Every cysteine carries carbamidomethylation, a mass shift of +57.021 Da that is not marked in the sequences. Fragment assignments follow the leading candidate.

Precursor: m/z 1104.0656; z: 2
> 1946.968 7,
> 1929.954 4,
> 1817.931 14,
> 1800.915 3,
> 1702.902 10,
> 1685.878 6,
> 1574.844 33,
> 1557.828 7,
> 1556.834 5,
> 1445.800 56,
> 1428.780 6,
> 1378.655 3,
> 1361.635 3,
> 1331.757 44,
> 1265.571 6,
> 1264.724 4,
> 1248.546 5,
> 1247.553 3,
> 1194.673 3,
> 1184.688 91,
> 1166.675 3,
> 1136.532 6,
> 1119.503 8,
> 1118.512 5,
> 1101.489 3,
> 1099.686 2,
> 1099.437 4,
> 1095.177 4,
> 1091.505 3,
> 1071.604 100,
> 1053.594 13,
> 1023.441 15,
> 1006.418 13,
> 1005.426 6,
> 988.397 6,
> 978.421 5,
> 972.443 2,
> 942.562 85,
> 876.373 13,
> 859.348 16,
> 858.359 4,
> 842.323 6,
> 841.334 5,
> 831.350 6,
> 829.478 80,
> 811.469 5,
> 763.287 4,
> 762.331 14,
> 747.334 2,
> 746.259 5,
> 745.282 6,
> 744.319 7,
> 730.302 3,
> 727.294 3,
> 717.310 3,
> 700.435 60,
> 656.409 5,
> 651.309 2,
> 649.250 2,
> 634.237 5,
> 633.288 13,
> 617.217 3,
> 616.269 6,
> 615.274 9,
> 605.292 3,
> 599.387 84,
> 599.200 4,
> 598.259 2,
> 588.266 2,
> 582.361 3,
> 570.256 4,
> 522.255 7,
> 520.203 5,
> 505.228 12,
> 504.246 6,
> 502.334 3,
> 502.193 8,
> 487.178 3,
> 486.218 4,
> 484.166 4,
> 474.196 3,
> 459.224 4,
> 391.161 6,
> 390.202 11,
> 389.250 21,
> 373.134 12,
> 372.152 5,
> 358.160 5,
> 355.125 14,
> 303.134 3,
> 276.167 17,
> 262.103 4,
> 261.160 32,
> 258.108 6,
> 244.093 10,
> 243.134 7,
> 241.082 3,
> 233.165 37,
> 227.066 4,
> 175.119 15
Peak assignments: y(1) +R = 175.119; y(2) +T = 276.167; y(3) +L = 389.250; y(4) +I = 502.334; y(5) +P = 599.387; y(6) +T = 700.435; y(7) +E = 829.478; y(8) +I = 942.562; y(9) +E = 1071.604; y(10) +L = 1184.688; y(11) +F = 1331.757; y(12) +N = 1445.800; y(13) +E = 1574.844; y(14) +Q = 1702.902; y(15) +D = 1817.931; y(16) +E = 1946.968; b(2) +FL = 261.160; b(3) +E = 390.202; b(4) +D = 505.228; b(5) +Q = 633.288; b(6) +E = 762.331; b(7) +N = 876.373; b(8) +F = 1023.441; b(9) +L = 1136.532; b(10) +E = 1265.571; b(11) +I = 1378.655; y(5)-NH3 = 582.361; y(7)-H2O = 811.469; y(9)-H2O = 1053.594; y(10)-H2O = 1166.675; y(12)-NH3 = 1428.780; y(13)-H2O = 1556.834; y(13)-NH3 = 1557.828; y(14)-NH3 = 1685.878; y(15)-NH3 = 1800.915; y(16)-NH3 = 1929.954; b(5)-H2O = 615.274; b(6)-H2O = 744.319; b(7)-H2O = 858.359; b(7)-NH3 = 859.348; b(8)-H2O = 1005.426; b(8)-NH3 = 1006.418; b(9)-H2O = 1118.512; b(9)-NH3 = 1119.503; b(10)-H2O = 1247.553; b(10)-NH3 = 1248.546; b(11)-NH3 = 1361.635; a(2) = 233.165; a(5) = 605.292; LE internal = 243.134; DQ internal = 244.093; QE internal = 258.108; EDQ-H2O internal = 355.125; LED internal = 358.160; QEN internal = 372.152; EDQ internal = 373.134; ENF internal = 391.161; LEDQ internal = 486.218; DQEN internal = 487.178; ENFL internal = 504.246
What it could be:
1. FLEDQENFLEIETPILTR, near certain
Mods: none | Elemental formula: C100H155N23O33 | Calculated monoisotopic mass: 2206.1158 Da | Error: +0.4 ppm | From protein: Aspartate--tRNA(Asp/Asn) ligase (aspS, P73851) | Stretches of unproven order: F1-L2

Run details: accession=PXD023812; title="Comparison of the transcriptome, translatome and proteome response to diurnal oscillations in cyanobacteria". The sample was sourced from Synechocystis sp. PCC 6803 substr. GT-I. Sample conditions: strain: PCC 6803 substrain GT-I; material: cells; medium: BG-11; setting: turbidostat photobioreactor, artificial day-night light regime, 7% CO2. Peptides were generated by digestion with trypsin. The peptide ions were fragmented by HCD; the mass spectrometer was Q Exactive HF.